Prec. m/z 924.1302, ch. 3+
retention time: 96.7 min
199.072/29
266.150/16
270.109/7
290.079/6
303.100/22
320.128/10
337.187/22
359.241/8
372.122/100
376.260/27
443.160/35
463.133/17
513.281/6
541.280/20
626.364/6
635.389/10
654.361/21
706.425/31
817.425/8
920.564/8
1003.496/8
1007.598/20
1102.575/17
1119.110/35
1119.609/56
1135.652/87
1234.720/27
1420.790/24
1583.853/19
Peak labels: [(359.241, "y3"), (635.389, "y5"), (706.425, "y6"), (920.564, "y8"), (1007.598, "y9"), (1135.652, "y11"), (1234.720, "y12"), (1420.790, "y13"), (1583.853, "y14"), (1119.110, "y21++"), (303.100, "b2"), (463.133, "b3"), (266.150, "APP internal"), (290.079, "EC(cam) internal"), (337.187, "APPA internal"), (541.280, "PPAAGF internal"), (1119.609, "y21++ M+1")]
Matches:
#1 (ac)-MEC(cam)APPAAGFLYWVGASTIAYLALR (confidence 0.99)
Formula: C129H192N30O34S2 | Theoretical neutral mass: 2769.3659 Da | Error: +1.0 ppm | Backbone bonds with an ion: 12 of 24 | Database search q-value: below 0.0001 | Observed mass: 2769.369 Da

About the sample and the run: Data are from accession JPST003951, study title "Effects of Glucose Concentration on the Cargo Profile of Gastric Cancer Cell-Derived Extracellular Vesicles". organism=Mus musculus. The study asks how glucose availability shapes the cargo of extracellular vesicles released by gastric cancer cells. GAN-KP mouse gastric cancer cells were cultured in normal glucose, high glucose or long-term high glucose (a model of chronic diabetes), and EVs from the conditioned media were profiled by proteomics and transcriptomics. Experimental condition: strain: GAN-KP gastric cancer cells; material: extracellular vesicles from conditioned medium. Proteins were cut into peptides with trypsin. Instrument | Q Exactive.